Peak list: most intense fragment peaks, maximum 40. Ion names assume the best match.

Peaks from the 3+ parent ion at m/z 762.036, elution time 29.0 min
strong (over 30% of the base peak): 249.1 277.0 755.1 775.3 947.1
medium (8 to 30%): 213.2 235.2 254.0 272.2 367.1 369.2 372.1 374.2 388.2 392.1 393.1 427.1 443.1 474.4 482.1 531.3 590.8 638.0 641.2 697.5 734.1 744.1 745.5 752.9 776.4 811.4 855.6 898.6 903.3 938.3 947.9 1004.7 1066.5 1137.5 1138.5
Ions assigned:
ion	m/z
y13^2 or b13^2	755.1
y7	775.3
a2	249.1
y17^2	947.1
b2	277.0
y11^2	638.0
b3	392.1
y9	1066.5
y18^2	1004.7
y16^2	898.6
y10	1137.5
y5	531.3
y14^2	811.4
y7^2	388.2
y10 13C	1138.5
b3 13C	393.1
ID: FEDPSSIPHHAYKPFGNGQR
P(correct): 0.99
Modified residues: none; Chemical formula: C103H146N30O30; Calculated mass: 2283.0821 Da; Share of listed intensity explained: 60%; Backbone bonds with an ion: 9 of 19; Organism: Bacillus subtilis; Measured neutral mass: 2283.086 Da

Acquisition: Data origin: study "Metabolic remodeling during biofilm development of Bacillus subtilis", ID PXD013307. Taxon: Bacillus subtilis subsp. subtilis NCIB 3610 = ATCC 6051 = DSM 10. Conditions of this sample: strain: NCIB 3610; material: pellicle biofilm cells; time: 32 h. Enzyme: trypsin. Which fragmentation method? HCD. Expect fragment mass errors of up to 0.5 m/z.